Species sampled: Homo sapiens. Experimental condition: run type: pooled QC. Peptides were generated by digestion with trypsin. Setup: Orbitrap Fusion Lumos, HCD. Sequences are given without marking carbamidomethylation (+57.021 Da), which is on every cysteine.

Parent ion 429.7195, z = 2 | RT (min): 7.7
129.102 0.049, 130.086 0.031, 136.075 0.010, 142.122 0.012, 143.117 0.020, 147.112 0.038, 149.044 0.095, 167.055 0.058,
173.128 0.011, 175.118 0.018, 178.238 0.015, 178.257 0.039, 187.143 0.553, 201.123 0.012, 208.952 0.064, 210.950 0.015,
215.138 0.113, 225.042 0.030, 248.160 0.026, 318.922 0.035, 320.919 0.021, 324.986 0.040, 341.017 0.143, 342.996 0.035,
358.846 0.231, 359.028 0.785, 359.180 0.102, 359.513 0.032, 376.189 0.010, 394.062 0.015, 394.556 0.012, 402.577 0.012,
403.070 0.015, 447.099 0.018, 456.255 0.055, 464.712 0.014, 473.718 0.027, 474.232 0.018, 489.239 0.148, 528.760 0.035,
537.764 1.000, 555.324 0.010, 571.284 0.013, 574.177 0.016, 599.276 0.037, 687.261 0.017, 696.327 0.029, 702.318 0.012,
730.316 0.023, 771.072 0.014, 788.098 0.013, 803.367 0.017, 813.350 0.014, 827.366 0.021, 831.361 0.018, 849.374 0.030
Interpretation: SDTVPSPR, tentative, 45%
Fragment ions: 175.118 = y1, 456.255 = y4, 555.324 = y5